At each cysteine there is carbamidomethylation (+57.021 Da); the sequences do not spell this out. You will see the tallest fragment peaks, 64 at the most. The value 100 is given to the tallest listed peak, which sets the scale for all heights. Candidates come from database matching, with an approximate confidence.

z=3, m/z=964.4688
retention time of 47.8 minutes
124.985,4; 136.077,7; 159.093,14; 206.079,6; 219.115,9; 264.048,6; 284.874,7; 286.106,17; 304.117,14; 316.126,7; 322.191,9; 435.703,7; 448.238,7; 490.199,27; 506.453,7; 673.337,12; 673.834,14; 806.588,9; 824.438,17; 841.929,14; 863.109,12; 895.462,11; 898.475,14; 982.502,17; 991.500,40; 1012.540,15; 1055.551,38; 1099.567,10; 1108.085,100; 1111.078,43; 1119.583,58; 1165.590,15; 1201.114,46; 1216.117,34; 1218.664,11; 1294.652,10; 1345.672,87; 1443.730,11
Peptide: SSEWYQSLNLTHVPEHSAPIYEFR isolated at M+1 60%; SSEWYQ[Deamidated]SLNLTHVPEHSAPIYEFR 20%; SSEWYQSLN[Deamidated]LTHVPEHSAPIYEFR 5%
From protein: Glucose-induced degradation protein 4 homolog (GID4, Q8IVV7)
Peak assignments, taking the likeliest candidate:
ion	m/z
imm(Y)	136.077
imm(W)	159.093
b3-H2O	286.106
b3	304.117
y2	322.191
y7 2+	448.238
b4	490.199
y11 2+	673.337
y11 2+ isotope	673.834
y6	824.438
y14 2+	841.929
y21 3+	863.109
y15 2+	898.475
y8	982.502
y18 2+	1055.551
y19-NH3 2+	1111.078
y19 2+	1119.583
y20 2+	1201.114
y11	1345.672

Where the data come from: This one is from Homo sapiens. The digest was prepared with trypsin. Spectra were acquired by HCD fragmentation.